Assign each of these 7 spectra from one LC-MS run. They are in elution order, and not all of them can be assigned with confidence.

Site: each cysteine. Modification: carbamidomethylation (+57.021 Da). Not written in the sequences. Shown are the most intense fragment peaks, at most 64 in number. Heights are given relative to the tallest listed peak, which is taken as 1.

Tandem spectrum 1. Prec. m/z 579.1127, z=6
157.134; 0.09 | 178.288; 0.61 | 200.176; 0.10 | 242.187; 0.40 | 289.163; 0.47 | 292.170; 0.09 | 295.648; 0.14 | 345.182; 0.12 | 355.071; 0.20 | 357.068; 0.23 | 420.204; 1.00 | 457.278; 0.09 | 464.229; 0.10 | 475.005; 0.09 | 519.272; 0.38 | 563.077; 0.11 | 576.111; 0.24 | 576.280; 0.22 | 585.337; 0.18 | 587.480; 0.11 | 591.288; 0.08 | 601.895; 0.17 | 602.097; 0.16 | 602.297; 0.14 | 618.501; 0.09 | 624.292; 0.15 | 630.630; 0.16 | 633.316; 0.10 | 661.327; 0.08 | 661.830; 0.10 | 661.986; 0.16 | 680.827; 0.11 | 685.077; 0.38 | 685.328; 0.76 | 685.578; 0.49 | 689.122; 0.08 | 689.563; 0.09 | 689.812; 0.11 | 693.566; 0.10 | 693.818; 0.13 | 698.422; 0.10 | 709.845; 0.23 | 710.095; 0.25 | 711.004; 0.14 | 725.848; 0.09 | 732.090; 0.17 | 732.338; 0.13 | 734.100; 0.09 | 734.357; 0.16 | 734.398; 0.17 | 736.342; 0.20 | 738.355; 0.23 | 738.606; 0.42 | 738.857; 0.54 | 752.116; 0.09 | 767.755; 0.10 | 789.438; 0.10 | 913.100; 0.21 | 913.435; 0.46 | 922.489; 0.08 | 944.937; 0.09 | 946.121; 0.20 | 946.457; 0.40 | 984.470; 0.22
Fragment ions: 289.163 [y2] | 420.204 [y3] | 519.272 [y4] | 633.316 [y5] | 734.357 [y13(2+)] | 457.278 [b4] | 585.337 [b6] | 698.422 [b7] | 944.937 [b17(2+)] | 711.004 [b19(3+)] | 913.100 [b25(3+)] | 946.121 [b26(3+)] | 661.327 [y12-NH3(2+)] | 725.848 [y13-NH3(2+)] | 576.111 [parent-NH3(6+)] | 576.280 [parent-NH3(6+) iso1] | 661.830 [y12-NH3(2+) iso1] | 913.435 [b25(3+) iso1] | 946.457 [b26(3+) iso1]
Top candidate: KTNLAGLM[+15.9949]DGYFHHEASIEGGQHLNVNVMNR isolated at M+1 [35%]; KTNLAGLM[+15.9949]DGYFHHEASIEGGQHLN[+0.9840]VNVMNR [20%]; KTNLAGLM[+15.9949]DGYFHHEASIEGGQ[+0.9840]HLNVNVMNR [15%]; KTNLAGLM[+15.9949]DGYFHHEASIEGGQHLNVN[+0.9840]VMNR [5%]
Observed mass: 3468.633 Da (M+1 peak)

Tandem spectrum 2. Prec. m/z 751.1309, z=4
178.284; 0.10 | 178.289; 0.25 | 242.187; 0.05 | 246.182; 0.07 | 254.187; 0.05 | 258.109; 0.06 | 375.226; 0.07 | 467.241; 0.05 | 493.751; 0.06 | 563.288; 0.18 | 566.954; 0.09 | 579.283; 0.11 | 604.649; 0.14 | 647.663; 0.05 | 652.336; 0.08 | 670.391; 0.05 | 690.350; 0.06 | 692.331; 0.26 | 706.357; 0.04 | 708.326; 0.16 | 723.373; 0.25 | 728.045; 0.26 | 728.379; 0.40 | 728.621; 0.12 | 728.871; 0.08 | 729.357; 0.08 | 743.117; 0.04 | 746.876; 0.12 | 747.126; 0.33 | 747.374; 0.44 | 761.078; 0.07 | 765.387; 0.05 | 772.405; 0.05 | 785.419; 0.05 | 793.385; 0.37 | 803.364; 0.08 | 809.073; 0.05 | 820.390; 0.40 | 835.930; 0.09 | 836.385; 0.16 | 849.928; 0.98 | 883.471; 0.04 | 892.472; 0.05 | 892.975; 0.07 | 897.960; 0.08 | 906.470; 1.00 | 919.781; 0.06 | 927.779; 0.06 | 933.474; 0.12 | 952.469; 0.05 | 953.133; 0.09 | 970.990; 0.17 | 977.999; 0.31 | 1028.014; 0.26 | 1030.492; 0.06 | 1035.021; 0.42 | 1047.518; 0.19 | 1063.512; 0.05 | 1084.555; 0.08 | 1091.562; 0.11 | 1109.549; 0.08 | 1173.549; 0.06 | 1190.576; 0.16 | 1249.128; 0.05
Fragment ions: 246.182 [y2] | 375.226 [y3] | 563.288 [y5] | 692.331 [y6] | 820.390 [y7] | 933.474 [y8] | 467.241 [y8(2+)] | 1047.518 [y9] | 1190.576 [y10] | 652.336 [y11(2+)] | 785.419 [b7] | 493.751 [b9(2+)] | 729.357 [b13(2+)] | 793.385 [b14(2+)] | 849.928 [b15(2+)] | 566.954 [b15(3+)] | 906.470 [b16(2+)] | 604.649 [b16(3+)] | 977.999 [b17(2+)] | 1035.021 [b18(2+)] | 690.350 [b18(3+)] | 1091.562 [b19(2+)] | 728.045 [b19(3+)] | 952.469 [b25(3+)] | 803.364 [y7-NH3] | 1030.492 [y9-NH3] | 897.960 [b16-NH3(2+)] | 746.876 [parent-NH3(4+)] | 258.109 [internal E[+14.0157]N] | 728.379 [b19(3+) iso1] | 747.126 [parent-NH3(4+) iso1] | 747.374 [parent-NH3(4+) iso2]
Top candidate: RAVIESENSAERDQLLE[+14.0157]NLQEGMEVK [90%]
Modifications: methylation on E17
Theoretical neutral mass: 3000.4822 Da
Backbone bonds with an ion: 14 of 25
Observed mass: 3000.494 Da

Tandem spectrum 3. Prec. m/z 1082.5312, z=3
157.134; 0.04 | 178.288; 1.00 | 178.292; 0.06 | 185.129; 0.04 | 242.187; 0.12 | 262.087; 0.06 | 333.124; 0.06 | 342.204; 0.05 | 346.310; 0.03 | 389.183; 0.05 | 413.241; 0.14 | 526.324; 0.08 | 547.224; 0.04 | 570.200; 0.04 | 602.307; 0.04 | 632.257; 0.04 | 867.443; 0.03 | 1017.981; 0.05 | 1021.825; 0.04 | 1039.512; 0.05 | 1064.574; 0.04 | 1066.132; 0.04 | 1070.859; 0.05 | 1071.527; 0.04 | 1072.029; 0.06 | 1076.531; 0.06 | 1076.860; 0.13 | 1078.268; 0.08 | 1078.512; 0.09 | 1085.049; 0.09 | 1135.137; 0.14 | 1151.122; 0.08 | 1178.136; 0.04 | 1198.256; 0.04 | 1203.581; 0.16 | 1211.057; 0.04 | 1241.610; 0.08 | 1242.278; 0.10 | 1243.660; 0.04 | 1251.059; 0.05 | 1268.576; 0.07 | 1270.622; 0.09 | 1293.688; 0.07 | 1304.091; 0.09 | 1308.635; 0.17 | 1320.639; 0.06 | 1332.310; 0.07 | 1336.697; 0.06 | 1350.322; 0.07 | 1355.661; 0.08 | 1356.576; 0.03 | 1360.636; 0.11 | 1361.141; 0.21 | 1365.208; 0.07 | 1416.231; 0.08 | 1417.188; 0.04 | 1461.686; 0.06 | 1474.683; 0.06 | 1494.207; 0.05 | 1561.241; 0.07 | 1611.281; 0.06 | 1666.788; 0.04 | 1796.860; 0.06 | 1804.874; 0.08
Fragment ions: nothing assigned
Top candidate: unknown
Observed mass: 3244.572 Da

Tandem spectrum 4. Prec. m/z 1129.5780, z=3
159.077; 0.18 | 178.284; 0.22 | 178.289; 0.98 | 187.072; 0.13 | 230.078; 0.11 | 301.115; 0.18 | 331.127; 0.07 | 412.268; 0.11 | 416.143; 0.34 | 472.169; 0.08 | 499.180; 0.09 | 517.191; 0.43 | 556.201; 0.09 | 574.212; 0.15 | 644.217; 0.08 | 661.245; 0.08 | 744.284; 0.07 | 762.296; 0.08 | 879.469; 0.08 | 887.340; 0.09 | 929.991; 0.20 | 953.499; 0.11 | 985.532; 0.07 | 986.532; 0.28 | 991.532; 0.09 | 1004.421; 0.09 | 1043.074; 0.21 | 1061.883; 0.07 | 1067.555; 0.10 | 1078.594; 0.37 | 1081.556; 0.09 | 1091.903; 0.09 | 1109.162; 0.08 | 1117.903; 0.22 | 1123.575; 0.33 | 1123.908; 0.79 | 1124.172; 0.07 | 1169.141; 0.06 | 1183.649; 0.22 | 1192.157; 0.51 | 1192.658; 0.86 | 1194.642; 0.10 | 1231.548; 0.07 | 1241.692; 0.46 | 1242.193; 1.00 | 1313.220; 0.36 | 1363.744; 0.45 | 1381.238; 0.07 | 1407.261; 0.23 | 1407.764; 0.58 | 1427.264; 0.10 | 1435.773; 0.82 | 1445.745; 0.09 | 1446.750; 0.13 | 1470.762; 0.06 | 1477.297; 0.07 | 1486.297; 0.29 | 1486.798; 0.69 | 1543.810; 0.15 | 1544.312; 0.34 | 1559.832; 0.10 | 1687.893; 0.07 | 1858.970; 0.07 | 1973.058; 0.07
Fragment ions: 412.268 [y3] | 953.499 [y8] | 1081.556 [y9] | 1194.642 [y10] | 1445.745 [y12] | 879.469 [y15(2+)] | 1858.970 [y16] | 929.991 [y16(2+)] | 986.532 [y17(2+)] | 1043.074 [y18(2+)] | 1078.594 [y19(2+)] | 1192.157 [y21(2+)] | 1241.692 [y22(2+)] | 1313.220 [y23(2+)] | 1363.744 [y24(2+)] | 1407.261 [y25(2+)] | 1435.773 [y26(2+)] | 1486.297 [y27(2+)] | 1543.810 [y28(2+)] | 1067.555 [y29(3+)] | 187.072 [b2] | 301.115 [b3] | 416.143 [b4] | 517.191 [b5] | 574.212 [b6] | 661.245 [b7] | 762.296 [b8] | 1004.421 [b10] | 1231.548 [b12] | 1183.649 [y21-NH3(2+)] | 1427.264 [y26-NH3(2+)] | 1477.297 [y27-H2O(2+)] | 499.180 [b5-H2O] | 556.201 [b6-H2O] | 644.217 [b7-NH3] | 744.284 [b8-H2O] | 887.340 [b9-H2O] | 159.077 [a2] | 1123.575 [parent-H2O(3+)] | 1123.908 [parent-NH3(3+)] | 230.078 [internal ND] | 331.127 [internal NDT] | 1192.658 [y21(2+) iso1] | 1242.193 [y22(2+) iso1] | 1407.764 [y25(2+) iso1] | 1446.750 [y12 iso1] | 1486.798 [y27(2+) iso1] | 1544.312 [y28(2+) iso1]
Top candidate: DANDTGSTE[+14.0157]VQVALLTAQINHLQGHFAEHKK [90%]
Modifications: methylation on E9
Theoretical neutral mass: 3385.7015 Da
Backbone bonds with an ion: 19 of 30
Observed mass: 3385.712 Da

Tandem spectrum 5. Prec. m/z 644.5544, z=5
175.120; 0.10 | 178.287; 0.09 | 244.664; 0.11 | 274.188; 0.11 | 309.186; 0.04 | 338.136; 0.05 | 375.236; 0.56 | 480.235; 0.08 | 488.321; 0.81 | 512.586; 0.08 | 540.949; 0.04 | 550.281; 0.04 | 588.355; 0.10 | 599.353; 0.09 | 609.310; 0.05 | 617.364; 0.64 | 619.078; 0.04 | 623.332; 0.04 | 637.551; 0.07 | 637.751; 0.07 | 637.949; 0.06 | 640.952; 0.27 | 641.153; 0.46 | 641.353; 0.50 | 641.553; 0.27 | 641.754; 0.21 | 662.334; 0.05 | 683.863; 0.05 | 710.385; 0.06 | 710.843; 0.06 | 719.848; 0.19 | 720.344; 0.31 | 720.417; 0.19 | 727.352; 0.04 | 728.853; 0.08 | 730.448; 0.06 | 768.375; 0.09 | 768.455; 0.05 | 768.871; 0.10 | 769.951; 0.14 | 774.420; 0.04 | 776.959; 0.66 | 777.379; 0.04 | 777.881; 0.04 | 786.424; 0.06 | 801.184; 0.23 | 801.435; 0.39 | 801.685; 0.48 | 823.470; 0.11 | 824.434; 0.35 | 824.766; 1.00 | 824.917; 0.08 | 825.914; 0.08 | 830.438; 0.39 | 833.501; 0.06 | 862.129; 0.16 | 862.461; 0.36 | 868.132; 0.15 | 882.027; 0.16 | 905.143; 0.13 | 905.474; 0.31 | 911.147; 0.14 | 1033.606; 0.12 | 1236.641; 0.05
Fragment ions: nothing assigned
Top candidate: none found
Observed mass: 3217.736 Da

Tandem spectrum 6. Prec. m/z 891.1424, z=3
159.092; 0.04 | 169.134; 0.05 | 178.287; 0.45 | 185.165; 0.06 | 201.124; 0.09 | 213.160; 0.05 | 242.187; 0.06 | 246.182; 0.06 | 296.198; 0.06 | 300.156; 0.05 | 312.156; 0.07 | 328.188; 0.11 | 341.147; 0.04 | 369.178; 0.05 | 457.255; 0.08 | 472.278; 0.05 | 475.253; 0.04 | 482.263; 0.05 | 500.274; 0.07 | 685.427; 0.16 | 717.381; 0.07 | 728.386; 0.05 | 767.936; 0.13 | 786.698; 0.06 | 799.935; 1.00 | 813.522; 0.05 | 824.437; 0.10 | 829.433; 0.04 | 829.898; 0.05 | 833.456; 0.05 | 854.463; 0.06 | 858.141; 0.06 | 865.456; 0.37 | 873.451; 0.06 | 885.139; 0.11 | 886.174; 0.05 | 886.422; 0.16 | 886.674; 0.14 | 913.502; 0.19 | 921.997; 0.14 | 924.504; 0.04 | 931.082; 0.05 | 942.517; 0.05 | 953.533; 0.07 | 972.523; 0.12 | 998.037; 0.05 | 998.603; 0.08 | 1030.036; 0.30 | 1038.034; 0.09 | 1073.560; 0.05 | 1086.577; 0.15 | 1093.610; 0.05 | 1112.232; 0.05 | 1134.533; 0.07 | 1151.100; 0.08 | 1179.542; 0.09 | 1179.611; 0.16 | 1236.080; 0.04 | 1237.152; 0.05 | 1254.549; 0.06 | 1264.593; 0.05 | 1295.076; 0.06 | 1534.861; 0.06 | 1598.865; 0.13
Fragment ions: nothing assigned
Top candidate: unassigned
Observed mass: 2670.405 Da

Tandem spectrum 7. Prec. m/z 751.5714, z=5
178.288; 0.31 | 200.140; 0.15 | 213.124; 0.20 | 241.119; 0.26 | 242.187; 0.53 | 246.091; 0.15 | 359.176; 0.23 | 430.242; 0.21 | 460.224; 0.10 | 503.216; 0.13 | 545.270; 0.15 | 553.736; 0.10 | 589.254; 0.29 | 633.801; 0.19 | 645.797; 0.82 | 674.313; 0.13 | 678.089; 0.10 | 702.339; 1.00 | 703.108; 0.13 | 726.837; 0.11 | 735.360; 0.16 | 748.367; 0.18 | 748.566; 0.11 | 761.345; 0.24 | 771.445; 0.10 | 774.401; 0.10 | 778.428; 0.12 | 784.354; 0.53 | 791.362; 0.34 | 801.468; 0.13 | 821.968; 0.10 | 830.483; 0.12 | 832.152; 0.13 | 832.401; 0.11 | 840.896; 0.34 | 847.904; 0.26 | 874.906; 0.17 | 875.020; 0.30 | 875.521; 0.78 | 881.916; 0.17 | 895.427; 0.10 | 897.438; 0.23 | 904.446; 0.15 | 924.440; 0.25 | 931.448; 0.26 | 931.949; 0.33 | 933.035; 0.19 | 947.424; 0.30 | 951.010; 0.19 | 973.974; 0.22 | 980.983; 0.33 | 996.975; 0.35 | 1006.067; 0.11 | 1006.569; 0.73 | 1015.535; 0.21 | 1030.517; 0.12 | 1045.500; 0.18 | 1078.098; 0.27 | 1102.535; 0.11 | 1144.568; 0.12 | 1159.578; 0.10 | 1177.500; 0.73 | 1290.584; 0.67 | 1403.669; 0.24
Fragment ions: nothing assigned
Top candidate: no confident match
Observed mass: 3752.821 Da

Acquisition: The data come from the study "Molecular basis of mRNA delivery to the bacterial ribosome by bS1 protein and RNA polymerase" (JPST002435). Sample: Escherichia coli. Sample details: fraction: peptide SEC fraction 6. Protease used: trypsin. Acquisition: HCD on Orbitrap Fusion Lumos.